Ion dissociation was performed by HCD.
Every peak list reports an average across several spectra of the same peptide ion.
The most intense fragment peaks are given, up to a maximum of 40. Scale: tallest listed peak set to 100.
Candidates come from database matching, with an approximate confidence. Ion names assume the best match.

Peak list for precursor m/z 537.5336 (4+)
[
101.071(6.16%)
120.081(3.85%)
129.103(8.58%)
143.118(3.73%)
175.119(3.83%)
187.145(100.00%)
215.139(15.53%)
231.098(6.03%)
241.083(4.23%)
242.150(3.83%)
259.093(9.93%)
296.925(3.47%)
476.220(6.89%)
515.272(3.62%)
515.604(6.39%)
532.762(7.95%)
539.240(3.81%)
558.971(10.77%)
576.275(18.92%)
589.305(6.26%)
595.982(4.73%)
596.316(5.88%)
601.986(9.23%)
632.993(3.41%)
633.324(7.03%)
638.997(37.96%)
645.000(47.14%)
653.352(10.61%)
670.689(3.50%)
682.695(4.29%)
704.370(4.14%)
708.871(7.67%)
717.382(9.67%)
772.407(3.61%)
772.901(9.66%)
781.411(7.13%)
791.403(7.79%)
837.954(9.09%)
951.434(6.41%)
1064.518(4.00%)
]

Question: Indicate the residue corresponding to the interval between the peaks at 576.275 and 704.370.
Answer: Difference 128.095, in line with lysine (K) (residue mass 128.095).

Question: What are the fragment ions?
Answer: 175.119 -> y1, 576.275 -> y5, 704.370 -> y6, 791.403 -> y7, 951.434 -> y8, 476.220 -> y8^2+, 1064.518 -> y9, 532.762 -> y9^2+, 589.305 -> y10^2+, 653.352 -> y11^2+, 717.382 -> y12^2+, 781.411 -> y13^2+, 837.954 -> y14^2+, 558.971 -> y14^3+, 601.986 -> y15^3+, 645.000 -> y16^3+, 682.695 -> y17^3+, 215.139 -> b2, 708.871 -> y12-NH3^2+, 772.407 -> y13-H2O^2+, 772.901 -> y13-NH3^2+, 187.145 -> a2, 231.098 -> internal EE-CO, 241.083 -> internal EE-H2O, 242.150 -> internal LQ, 259.093 -> internal EE, 101.071 -> imm Q

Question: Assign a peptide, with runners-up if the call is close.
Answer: TIEELQQKILC(+57.02)SKSENAR
Estimated probability: 99%
Competing matches: none in contention

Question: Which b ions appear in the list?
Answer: b2.